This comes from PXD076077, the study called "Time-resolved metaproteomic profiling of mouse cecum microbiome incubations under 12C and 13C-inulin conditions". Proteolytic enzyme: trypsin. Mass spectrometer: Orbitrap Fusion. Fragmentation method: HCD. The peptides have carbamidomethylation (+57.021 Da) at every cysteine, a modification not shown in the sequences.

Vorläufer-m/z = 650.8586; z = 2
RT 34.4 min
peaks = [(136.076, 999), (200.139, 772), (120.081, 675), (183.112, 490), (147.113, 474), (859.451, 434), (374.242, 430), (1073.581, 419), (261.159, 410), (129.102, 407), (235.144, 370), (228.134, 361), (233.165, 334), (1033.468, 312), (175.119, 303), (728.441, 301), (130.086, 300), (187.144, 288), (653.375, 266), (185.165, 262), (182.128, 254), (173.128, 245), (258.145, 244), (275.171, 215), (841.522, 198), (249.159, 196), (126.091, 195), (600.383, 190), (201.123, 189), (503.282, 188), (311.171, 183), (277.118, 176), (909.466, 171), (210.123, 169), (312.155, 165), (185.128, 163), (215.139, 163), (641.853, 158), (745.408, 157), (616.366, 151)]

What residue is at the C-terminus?
Lysine, i.e. K.

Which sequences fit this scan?
QVTINELEVQK (confidence 99%)

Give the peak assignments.
129.102 is y1-H2O; 130.086 is y1-NH3; 147.113 is y1; 173.128 is internal VT-CO; 183.112 is internal VT-H2O; 187.144 is internal TI-CO; 200.139 is a2; 201.123 is internal VT; 210.123 is b2-H2O; 215.139 is internal TI; 228.134 is b2; 258.145 is y2-NH3; 275.171 is y2; 311.171 is b3-H2O; 312.155 is b3-NH3; 374.242 is y3; 503.282 is y4; 616.366 is y5; 641.853 is precursor-H2O^2+; 745.408 is y6; 859.451 is y7; 909.466 is b8-H2O; 1073.581 is y9

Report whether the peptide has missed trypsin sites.
No.